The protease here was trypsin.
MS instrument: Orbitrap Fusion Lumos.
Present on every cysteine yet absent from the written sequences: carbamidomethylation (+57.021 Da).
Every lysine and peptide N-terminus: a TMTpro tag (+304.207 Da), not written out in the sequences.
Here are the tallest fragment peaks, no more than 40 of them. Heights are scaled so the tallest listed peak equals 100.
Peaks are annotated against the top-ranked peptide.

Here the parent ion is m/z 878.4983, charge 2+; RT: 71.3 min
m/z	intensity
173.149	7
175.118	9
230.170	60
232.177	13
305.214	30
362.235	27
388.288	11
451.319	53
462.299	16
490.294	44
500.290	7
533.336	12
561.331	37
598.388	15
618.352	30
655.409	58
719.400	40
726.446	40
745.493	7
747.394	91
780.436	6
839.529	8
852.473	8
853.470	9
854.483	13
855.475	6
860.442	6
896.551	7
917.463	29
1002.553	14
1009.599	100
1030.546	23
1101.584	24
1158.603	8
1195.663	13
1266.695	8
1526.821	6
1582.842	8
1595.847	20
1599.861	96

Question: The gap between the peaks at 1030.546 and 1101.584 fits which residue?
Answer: Subtraction gives 71.038, which matches the residue mass of alanine (A) (71.037).

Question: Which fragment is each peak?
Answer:
- y1+ +K, 451.319
- y2+ +F, 598.388
- y3+ +G, 655.409
- y4+ +A, 726.446
- y5+ +I, 839.529
- y6+ +G, 896.551
- y7+ +P(ox), 1009.599
- y9+ +GE, 1195.663
- y10+ +A, 1266.695
- b1+ +G, 362.235
- b2+ +Q, 490.294
- b3+ +A, 561.331
- b4+ +G, 618.352
- b5+ +E, 747.394
- b6+ +P(ox), 860.442
- b7+ +G, 917.463
- b8+ +I, 1030.546
- b9+ +A, 1101.584
- b10+ +G, 1158.603
- a2+, 462.299
- a3+, 533.336
- a5+, 719.400
- a8+, 1002.553
- intact tag, 305.214

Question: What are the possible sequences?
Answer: GQAGEP(ox)GIAGFK, 90%

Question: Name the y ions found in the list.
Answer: y1, y2, y3, y4, y5, y6, y7, y9 and y10.

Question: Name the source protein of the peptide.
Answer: Collagen alpha-1(II) chain (Col2a1, P28481), residues 453 to 464.

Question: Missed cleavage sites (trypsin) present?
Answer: Count: 0.